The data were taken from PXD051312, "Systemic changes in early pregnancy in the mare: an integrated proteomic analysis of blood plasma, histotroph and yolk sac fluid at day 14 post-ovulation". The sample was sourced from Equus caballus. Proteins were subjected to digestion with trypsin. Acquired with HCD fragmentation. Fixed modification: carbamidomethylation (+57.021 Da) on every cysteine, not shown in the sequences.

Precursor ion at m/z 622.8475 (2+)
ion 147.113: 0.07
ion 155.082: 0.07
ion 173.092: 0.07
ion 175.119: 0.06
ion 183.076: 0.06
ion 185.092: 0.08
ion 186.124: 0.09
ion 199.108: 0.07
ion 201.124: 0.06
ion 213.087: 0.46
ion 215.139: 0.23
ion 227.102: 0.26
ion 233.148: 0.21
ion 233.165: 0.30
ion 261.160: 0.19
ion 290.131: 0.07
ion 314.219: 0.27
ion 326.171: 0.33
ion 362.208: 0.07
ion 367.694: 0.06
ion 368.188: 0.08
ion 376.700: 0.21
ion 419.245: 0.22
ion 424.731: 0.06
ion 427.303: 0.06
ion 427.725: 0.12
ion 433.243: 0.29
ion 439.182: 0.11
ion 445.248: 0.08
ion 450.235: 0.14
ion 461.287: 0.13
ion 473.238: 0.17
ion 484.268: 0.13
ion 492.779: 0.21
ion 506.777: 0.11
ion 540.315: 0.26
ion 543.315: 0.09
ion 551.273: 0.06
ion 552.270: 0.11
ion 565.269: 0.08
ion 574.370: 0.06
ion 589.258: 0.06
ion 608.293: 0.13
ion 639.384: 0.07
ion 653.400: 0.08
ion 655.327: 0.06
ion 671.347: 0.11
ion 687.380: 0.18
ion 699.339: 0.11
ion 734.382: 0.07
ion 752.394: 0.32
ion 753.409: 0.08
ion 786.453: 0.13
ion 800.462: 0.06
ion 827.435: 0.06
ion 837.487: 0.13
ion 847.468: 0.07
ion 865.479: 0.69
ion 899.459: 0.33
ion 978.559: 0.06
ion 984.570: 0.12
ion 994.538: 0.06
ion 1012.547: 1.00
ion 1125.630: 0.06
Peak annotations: 185.092 (internal PD-CO), 186.124 (b2), 199.108 (internal PE-CO), 213.087 (internal PD), 215.139 (y2-H2O), 227.102 (internal PE), 233.148 (y2), 233.165 (internal IF-CO), 261.160 (internal IF), 314.219 (b3), 326.171 (internal PDI), 362.208 (y3-H2O), 367.694 (b7-H2O++), 368.188 (b7-NH3++), 376.700 (b7++), 424.731 (b8-NH3++), 433.243 (b8++), 439.182 (internal PEPD), 473.238 (internal PDIF), 506.777 (b9++), 540.315 (b5), 552.270 (internal PEPDI), 699.339 (internal PEPDIF), 734.382 (b7-H2O), 752.394 (b7), 837.487 (a8), 847.468 (b8-H2O), 865.479 (b8), 994.538 (b9-H2O), 1012.547 (b9), 1125.630 (b10)
Suggested sequence: KGKPEPDIFLT (very high)
Elemental formula: C58H93N13O17
Monoisotopic mass: 1243.6812 Da
Matched intensity: 66%
Cleavages seen: 7 of 10
Protein: Pseudouridine 5'-phosphatase (PUDP, F6Q1R8)
Residues: 150-160